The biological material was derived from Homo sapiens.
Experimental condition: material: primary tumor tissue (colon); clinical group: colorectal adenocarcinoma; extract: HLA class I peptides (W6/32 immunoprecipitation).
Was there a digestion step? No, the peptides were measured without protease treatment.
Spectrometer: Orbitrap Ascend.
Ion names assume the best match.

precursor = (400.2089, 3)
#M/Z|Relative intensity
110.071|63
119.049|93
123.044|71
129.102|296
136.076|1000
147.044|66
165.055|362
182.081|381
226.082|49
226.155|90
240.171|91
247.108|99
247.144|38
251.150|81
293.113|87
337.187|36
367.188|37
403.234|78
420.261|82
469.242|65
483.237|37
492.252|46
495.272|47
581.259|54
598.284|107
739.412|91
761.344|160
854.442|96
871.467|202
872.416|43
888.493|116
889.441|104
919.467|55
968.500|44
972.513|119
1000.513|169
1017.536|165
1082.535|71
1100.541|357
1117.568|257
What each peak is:
- 182.081: y1 +Y
- 129.102: b2++ +KK
- 420.261: b3 +Y
- 888.493: b7
- 1017.536: b8 +E
- 293.113: y2-H2O
- 761.344: y6-H2O
- 240.171: b2-NH3
- 403.234: b3-NH3
- 871.467: b7-NH3
- 1000.513: b8-NH3
- 226.155: PK internal
- 469.242: PKEN internal
- 598.284: PKENE internal
- 136.076: imm Y
Shortlist:
1. KKYPKENEY (prob. 98%)
Formula: C55H83N13O17; Monoisotopic mass: 1197.6030 Da; Bond coverage: 4 of 8; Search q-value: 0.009; Source protein: Insulin-degrading enzyme (IDE, P14735); Protein's organism: Homo sapiens; Residues the ladder does not order: P4-N7